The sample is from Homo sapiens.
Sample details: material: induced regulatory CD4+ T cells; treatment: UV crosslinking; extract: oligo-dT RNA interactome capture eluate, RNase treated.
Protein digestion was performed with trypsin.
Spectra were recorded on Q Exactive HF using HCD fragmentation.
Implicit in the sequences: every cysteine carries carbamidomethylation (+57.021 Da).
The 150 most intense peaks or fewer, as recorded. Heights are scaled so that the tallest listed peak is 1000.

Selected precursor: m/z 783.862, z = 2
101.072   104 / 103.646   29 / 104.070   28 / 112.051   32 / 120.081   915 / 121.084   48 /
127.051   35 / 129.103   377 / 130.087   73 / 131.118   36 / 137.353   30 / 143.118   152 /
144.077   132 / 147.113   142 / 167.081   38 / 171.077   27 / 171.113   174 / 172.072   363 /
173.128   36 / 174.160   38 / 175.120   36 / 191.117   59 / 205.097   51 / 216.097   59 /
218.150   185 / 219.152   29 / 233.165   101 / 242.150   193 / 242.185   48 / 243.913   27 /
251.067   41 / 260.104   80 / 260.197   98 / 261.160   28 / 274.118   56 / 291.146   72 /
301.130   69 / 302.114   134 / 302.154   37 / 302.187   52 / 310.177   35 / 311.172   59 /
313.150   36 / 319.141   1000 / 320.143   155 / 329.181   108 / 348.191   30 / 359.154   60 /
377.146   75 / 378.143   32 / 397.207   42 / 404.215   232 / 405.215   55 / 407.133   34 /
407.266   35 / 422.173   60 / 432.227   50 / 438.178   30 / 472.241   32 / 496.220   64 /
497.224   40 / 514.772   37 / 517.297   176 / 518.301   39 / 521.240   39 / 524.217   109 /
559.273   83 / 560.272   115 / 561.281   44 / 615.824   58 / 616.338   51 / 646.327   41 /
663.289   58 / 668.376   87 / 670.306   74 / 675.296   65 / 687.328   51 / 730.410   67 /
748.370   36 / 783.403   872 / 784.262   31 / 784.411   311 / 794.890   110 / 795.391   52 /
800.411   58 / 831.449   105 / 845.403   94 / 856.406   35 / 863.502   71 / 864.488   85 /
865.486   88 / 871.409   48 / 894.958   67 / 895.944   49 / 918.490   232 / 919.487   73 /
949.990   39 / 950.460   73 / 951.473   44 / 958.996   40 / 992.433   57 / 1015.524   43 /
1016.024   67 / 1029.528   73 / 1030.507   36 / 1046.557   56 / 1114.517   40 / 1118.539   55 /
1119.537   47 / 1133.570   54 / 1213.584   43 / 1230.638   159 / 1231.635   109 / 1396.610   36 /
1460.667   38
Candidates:
- AVAFGEM[Oxidation]GLDYSYK | secure, 99%
Modifications: oxidation on M7 | Monoisotopic mass: 1565.7072 Da | Bonds covered: 9 of 13 | Protein match: 3'-5' RNA nuclease TATDN2 (TATDN2, Q93075) | Residues: 588-601 | Taxon: Homo sapiens
Peak labels: Imm-F 120.081, Imm-F+i 121.084, y(1)-H2O 129.103, y(1)-NH3 130.087, a(2) 143.118, y(1) 147.113, b(2) 171.113, b(3) 242.150, y(2) 310.177, y(3) 397.207, y(4) 560.272, y(11)^2 663.289, y(5) 675.296, y(7) 845.403, y(8) 992.433, y(12) 1396.610